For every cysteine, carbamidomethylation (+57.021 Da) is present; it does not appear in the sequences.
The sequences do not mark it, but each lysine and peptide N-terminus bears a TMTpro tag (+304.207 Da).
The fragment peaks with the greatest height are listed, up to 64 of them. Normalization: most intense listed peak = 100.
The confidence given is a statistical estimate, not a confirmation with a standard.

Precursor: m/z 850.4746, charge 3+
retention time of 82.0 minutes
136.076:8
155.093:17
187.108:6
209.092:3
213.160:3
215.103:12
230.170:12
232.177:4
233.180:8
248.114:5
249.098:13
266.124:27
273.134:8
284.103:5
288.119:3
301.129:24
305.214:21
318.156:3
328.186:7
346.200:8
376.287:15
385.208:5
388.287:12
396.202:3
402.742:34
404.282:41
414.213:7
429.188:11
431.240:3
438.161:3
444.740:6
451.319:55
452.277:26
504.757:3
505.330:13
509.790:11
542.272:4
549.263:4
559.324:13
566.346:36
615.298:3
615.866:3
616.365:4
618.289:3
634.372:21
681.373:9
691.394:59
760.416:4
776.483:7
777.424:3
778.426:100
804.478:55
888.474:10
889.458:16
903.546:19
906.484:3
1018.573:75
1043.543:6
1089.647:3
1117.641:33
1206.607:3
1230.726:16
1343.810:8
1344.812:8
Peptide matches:
1. VTEGLVDVILYHQPDDK [99%]
Calculated monoisotopic mass: 2548.4034 Da | Matched intensity: 79% | Backbone bonds with an ion: 16 of 16 | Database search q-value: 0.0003 | Stretches of unproven order: none
Fragment matches:
| m/z | ion |
|---|---|
| 451.319 | y1+ |
| 566.346 | y2+ |
| 681.373 | y3+ |
| 778.426 | y4+ |
| 906.484 | y5+ |
| 1043.543 | y6+ |
| 1206.607 | y7+ |
| 404.282 | b1+ |
| 505.330 | b2+ |
| 634.372 | b3+ |
| 691.394 | b4+ |
| 804.478 | b5+ |
| 903.546 | b6+ |
| 1018.573 | b7+ |
| 1117.641 | b8+ |
| 1230.726 | b9+ |
| 1343.810 | b10+ |
| 760.416 | y4-H2O+ |
| 888.474 | y5-H2O+ |
| 889.458 | y5-NH3+ |
| 444.740 | y5-H2O++ |
| 616.365 | b3-H2O+ |
| 376.287 | a1+ |
| 776.483 | a5+ |
| 1089.647 | a8+ |
| 187.108 | internal VD-CO |
| 213.160 | internal LV |
| 215.103 | internal VD |
| 266.124 | internal HQ |
| 273.134 | internal YH-CO |
| 288.119 | internal TEG |
| 301.129 | internal YH |
| 328.186 | internal LVD |
| 385.208 | internal GLVD |
| 414.213 | internal LYH |
| 429.188 | internal YHQ |
| 542.272 | internal LYHQ |
| 136.076 | imm. Y |
| 305.214 | cleaved tag |
| 1344.812 | b10+ 13C |

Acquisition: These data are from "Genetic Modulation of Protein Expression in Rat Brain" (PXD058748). The specimen is from Rattus norvegicus. Sample conditions: material: whole brain. The peptides result from digestion with trypsin. The mass spectrometer used was Orbitrap Fusion, with HCD as the fragmentation method.